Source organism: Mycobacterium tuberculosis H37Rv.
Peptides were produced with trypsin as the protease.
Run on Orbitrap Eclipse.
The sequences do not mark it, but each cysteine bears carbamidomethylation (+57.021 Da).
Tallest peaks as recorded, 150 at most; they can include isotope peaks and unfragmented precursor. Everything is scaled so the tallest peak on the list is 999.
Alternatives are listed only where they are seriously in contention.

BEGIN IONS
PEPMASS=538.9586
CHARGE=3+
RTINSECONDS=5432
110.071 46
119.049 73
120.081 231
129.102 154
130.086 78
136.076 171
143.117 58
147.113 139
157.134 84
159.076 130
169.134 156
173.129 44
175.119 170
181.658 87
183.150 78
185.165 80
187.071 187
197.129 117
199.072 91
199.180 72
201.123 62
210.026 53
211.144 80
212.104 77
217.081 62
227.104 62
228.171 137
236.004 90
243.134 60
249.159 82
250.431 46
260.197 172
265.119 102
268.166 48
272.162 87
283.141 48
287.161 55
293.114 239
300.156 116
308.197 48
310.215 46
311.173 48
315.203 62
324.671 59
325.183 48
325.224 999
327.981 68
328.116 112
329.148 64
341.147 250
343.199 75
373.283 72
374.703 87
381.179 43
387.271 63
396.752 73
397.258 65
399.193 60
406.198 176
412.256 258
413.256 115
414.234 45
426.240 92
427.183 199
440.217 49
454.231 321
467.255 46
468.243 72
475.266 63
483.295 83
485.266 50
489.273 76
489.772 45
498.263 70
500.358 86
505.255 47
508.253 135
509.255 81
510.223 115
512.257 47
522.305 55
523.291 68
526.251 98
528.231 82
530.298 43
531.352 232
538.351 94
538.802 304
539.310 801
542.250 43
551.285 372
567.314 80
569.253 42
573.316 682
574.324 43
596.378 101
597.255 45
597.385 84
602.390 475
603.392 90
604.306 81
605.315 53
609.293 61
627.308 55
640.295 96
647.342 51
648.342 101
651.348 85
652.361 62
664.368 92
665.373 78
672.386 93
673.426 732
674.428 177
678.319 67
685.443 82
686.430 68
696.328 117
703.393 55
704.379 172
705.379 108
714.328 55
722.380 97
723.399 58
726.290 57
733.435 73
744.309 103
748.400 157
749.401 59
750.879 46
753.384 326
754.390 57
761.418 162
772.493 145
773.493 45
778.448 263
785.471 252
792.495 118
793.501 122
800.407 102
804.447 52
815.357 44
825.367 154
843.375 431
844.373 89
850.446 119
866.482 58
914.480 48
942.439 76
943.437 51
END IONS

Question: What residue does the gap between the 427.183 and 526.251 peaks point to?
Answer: For a gap of 99.068, the match is valine (V), with residue mass 99.068.

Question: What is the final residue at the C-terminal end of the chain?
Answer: That is lysine (K).

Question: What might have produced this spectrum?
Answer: VPDDVTSEVAASALLK (99%)

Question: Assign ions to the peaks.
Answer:
129.10: y1-H2O
130.09: y1-NH3
147.11: y1
169.13: a2
197.13: b2
260.20: y2
272.16: internal SAL
300.16: internal EVA
328.12: internal PDD
343.20: internal ASAL
373.28: y3
427.18: b4
526.25: b5
528.23: internal PDDVT
531.35: y5
602.39: y6
603.39: y6 iso1
609.29: b6-H2O
652.36: y13^2
673.43: y7
674.43: y7 iso1
696.33: b7-H2O
714.33: b7
772.49: y8
773.49: y8 iso1
825.37: b8-H2O
843.38: b8
844.37: b8 iso1
942.44: b9
943.44: b9 iso1
Probably mixed in: AHAEVITVPVLAPPAK, charge 3, m/z 538.32; its peaks: y3 315.20, y4 412.26, y5 483.30, b5 508.25, y6 596.38, b7 722.38, y8 792.50